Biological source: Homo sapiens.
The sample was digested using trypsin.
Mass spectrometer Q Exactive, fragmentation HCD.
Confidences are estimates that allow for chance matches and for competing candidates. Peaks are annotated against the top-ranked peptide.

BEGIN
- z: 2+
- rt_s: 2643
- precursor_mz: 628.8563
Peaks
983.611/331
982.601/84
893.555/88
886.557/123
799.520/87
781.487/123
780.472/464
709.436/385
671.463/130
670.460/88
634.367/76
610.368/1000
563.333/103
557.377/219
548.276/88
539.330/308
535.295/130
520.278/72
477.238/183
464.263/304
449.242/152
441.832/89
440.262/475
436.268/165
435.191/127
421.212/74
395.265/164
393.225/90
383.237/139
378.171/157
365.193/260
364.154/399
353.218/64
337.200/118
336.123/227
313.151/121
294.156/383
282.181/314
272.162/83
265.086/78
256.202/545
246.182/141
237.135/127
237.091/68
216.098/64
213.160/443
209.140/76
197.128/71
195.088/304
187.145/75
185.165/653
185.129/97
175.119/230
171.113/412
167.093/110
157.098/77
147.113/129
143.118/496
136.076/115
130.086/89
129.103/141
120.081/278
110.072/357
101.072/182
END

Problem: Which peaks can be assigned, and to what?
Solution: {"147.11": "y1 +K", "246.18": "y2 +V", "383.24": "y3 +H", "440.26": "y4 +G", "539.33": "y5 +V", "610.37": "y6 +A", "709.44": "y7 +V", "780.47": "y8 +A", "893.56": "y9 +L", "213.16": "b2 +VL", "364.15": "b3 +C[Trioxidation]", "477.24": "b4 +L", "548.28": "b5 +A", "129.10": "y1-18", "130.09": "y1-17", "185.17": "a2", "449.24": "a4", "520.28": "a5", "143.12": "int(AV-28)", "157.10": "int(VG)", "167.09": "int(GH-28)", "171.11": "int(AV)", "185.13": "int(LA)", "195.09": "int(GH)", "209.14": "int(HV-28)", "237.09": "int(LC[Trioxidation]-28)", "237.14": "int(HV)", "265.09": "int(LC[Trioxidation])", "294.16": "int(VGH)", "336.12": "int(C[Trioxidation]LA)", "365.19": "int(AVGH)", "378.17": "int(LC[Trioxidation]L)", "393.23": "int(VGHV)", "435.19": "int(C[Trioxidation]LAV)", "110.07": "H immonium"}

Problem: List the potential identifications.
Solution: VLC[Trioxidation]LAVAVGHVK (0.90)

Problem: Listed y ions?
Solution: y1, y2, y3, y4, y5, y6, y7, y8 and y9.

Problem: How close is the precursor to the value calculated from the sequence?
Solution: The calculated m/z comes out at 628.8552, for an error of +1.8 ppm.